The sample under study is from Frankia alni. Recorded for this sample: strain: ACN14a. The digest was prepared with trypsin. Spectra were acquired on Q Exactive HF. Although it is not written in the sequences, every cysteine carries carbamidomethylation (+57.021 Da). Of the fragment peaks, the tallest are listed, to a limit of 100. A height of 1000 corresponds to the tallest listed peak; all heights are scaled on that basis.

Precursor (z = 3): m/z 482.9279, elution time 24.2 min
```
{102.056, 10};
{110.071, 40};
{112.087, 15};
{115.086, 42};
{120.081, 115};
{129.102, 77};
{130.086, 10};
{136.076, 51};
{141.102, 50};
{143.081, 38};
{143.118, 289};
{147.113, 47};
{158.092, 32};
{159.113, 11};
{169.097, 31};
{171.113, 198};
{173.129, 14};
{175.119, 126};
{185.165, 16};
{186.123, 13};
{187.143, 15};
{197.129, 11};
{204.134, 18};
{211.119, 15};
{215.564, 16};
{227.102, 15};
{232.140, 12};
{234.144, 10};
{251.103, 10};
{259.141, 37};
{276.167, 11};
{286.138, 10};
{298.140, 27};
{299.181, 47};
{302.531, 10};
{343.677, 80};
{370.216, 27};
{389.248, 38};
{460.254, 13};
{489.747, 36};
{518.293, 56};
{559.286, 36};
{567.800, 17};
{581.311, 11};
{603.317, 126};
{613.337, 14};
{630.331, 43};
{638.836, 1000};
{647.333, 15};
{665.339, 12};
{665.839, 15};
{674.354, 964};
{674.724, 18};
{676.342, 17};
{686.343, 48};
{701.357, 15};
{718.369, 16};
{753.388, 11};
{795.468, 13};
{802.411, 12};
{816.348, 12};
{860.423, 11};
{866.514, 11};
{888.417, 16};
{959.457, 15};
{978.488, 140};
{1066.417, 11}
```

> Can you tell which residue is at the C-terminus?
Arginine, i.e. R.

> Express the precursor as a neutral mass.
1445.762 Da, calculated as (m/z − 1.00728) × 3.

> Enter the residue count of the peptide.
The peptide has 13 residues.

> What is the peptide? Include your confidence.
VAAARPYAEEITR, 99%

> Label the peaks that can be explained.
102.06 → imm. E
112.09 → imm. R-NH3
115.09 → internal-AA-CO
136.08 → imm. Y
143.08 → internal-AA
143.12 → a2
158.09 → y1-NH3
171.11 → b2
175.12 → y1
186.12 → y3-H2O(2+)
259.14 → y2-NH3
276.17 → y2
299.18 → internal-AAR
389.25 → y3
489.75 → y8(2+)
518.29 → y4
559.29 → y9-NH3(2+)
567.80 → y9(2+)
603.32 → y10(2+)
638.84 → y11(2+)
647.33 → y5
665.84 → y12-NH3(2+)
674.35 → y12(2+)
718.37 → y6
978.49 → y8